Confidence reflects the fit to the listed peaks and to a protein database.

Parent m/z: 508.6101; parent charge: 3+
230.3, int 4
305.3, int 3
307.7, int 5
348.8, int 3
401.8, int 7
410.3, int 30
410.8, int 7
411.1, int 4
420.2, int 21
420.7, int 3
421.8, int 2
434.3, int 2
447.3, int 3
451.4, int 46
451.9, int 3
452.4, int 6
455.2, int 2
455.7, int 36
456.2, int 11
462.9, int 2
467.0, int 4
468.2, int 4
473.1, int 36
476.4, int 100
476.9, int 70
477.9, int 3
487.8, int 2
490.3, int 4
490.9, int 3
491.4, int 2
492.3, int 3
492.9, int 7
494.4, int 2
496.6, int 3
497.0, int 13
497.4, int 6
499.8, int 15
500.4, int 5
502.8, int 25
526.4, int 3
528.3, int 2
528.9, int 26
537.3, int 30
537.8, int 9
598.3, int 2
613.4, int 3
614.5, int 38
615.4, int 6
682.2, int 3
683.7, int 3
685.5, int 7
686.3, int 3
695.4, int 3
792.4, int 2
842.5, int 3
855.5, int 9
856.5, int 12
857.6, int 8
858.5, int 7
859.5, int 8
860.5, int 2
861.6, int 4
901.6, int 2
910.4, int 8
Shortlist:
1. (+304.21)-YPNC(+57.02)AYK(+304.21) (confidence 0.90)
PTMs: a TMTpro tag on the N-terminus, carbamidomethylation on C4 and a TMTpro tag on K7; Elemental formula: C57[13C]14H108N12[15N]4O18S; Calculated monoisotopic mass: 1522.8099 Da; Mass error: -1.0 ppm; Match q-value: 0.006; Protein's organism: Bos taurus; Neutral mass: 1522.808 Da
Ions assigned: 420.2 b4^2+ | 451.4 y1 | 455.7 b5^2+ | 468.2 b1 | 502.8 parent-18^3+ | 528.9 y6^2+ | 537.3 b6^2+ or a2 | 614.5 y2 | 615.4 y2 iso1 | 685.5 y3 | 686.3 y3 iso1 | 910.4 b5

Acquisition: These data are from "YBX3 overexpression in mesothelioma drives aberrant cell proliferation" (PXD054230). Organism(s): Homo sapiens. The sample: material: cultured cells; extract: OOPS interface (RNA-bound proteins); mixed conditions: mesothelioma patient-derived cell lines 7T, 8T, 13T and healthy primary control cells. Proteolytic enzyme: trypsin. For these measurements the instrument was Orbitrap Fusion Lumos and fragmentation was done by CID. The fragment scans are low resolution (about ±0.5 m/z).